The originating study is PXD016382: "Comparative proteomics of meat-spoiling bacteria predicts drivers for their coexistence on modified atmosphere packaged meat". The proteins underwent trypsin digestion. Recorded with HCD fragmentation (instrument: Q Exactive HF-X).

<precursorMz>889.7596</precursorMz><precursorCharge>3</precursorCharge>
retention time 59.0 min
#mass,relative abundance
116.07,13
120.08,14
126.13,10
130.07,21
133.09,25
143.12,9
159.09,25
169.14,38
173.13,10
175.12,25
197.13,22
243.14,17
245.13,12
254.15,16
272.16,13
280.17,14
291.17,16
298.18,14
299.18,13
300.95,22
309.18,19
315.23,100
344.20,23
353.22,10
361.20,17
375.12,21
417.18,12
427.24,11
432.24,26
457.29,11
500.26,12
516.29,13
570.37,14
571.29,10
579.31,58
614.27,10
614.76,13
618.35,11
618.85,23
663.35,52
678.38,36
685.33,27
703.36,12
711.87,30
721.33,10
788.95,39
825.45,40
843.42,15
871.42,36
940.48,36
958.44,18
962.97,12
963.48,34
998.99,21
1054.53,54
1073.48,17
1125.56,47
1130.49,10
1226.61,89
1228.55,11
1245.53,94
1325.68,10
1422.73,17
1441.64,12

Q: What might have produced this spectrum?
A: IRDDANWSN[Deamidated]GDPVTANDFVFAWR
Certainty: very strong, 98%

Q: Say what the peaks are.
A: 175.12 (y1+ +R), 361.20 (y2+ +W), 432.24 (y3+ +A), 579.31 (y4+ +F), 678.38 (y5+ +V), 825.45 (y6+ +F), 940.48 (y7+ +D), 1054.53 (y8+ +N), 1125.56 (y9+ +A), 1226.61 (y10+ +T), 1325.68 (y11+ +V), 663.35 (y11++), 1422.73 (y12+ +P), 711.87 (y12++), 500.26 (b4+), 571.29 (b5+ +A), 685.33 (b6+ +N), 871.42 (b7+ +W), 958.44 (b8+ +S), 1073.48 (b9+ +N[Deamidated]), 1130.49 (b10+ +G), 1245.53 (b11+ +D), 1441.64 (b13+ +PV), 721.33 (b13++), 703.36 (y12-NH3++), 614.27 (b11-H2O++), 614.76 (b11-NH3++), 843.42 (a7+), 169.14 (PV-CO internal), 197.13 (PV internal), 254.15 (VTA-H2O internal), 272.16 (VTA internal), 280.17 (PVT-H2O internal), 298.18 (PVT internal), 375.12 (SN[Deamidated]GD internal), 120.08 (imm F), 159.09 (imm W)

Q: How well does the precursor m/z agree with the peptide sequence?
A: Error +15.7 ppm vs. calculated m/z 889.7456.

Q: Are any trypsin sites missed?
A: Yes, 1; the enzyme did not cut after R2.

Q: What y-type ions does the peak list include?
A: y1, y2, y3, y4, y5, y6, y7, y8, y9, y10, y11 and y12.